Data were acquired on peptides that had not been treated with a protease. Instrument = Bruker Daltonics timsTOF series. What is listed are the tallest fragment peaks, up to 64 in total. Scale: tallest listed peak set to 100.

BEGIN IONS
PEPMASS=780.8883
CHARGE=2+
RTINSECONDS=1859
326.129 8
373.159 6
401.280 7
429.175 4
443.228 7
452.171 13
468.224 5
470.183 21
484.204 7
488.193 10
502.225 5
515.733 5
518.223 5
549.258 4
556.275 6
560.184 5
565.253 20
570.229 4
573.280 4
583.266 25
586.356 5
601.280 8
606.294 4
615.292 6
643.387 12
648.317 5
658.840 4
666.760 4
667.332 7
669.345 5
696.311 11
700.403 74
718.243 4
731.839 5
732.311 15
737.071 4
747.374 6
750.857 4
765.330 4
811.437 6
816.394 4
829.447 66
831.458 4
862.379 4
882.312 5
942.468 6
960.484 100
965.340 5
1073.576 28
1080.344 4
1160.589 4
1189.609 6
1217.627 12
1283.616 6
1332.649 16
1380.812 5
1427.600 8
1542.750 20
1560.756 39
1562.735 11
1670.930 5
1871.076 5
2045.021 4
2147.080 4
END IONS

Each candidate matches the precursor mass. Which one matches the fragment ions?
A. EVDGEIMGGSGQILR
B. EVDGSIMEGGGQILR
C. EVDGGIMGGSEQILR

Candidate B. b and y ions matched in the spectrum: 5 for A, 13 for B and 4 for C.

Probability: 99%
What each peak is: 960.484 [y9], 700.403 [y7], 829.447 [y8], 1560.756 [prec], 1073.576 [y10], 583.266 [b6-H2O], 470.183 [b5-H2O], 1332.649 [y13], 732.311 [b7], 1217.627 [y12], 643.387 [y6], 488.193 [b5], 326.129 [b3-H2O], 601.280 [b6], 401.280 [y3], 942.468 [y9-H2O], 811.437 [y8-H2O], 586.356 [y5], 573.280 [a6], 1160.589 [y11]